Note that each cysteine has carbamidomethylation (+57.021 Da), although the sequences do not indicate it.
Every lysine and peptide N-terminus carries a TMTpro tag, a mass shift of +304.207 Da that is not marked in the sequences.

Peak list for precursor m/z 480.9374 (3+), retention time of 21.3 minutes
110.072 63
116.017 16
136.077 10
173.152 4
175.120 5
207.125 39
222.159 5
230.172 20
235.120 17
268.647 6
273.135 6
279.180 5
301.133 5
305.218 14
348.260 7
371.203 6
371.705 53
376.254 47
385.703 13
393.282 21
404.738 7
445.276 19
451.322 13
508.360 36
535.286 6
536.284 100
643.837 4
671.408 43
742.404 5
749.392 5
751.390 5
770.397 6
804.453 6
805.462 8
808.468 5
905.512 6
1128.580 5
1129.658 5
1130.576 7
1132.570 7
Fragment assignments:
imm(H) 110.072
imm(Y) 136.077
PH-CO internal 207.125
PH internal 235.120
HY-CO internal 273.135
HY internal 301.133
intact tag 305.218
a1+ 348.260
b1+ 376.254
b4++ 385.703
y4++ 404.738
y1+ 451.322
b2+ 536.284
y3+ 671.408
a4+ 742.404
b4+ 770.397
y4+ 808.468
y5+ 905.512
Assignment: ACPHYGK
Confidence: 99%
Modified residues: only the fixed ones
Elemental formula: C52[13C]14H103N13[15N]4O16S
Matched intensity: 62%
Taxon: Mus musculus
Order not shown by the fragments: Y5-G6

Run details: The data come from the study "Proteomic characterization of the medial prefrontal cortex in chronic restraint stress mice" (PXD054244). Sample origin: Mus musculus. Recorded for this sample: material: medial prefrontal cortex. Protease: trypsin. Which instrument? Orbitrap Fusion Lumos.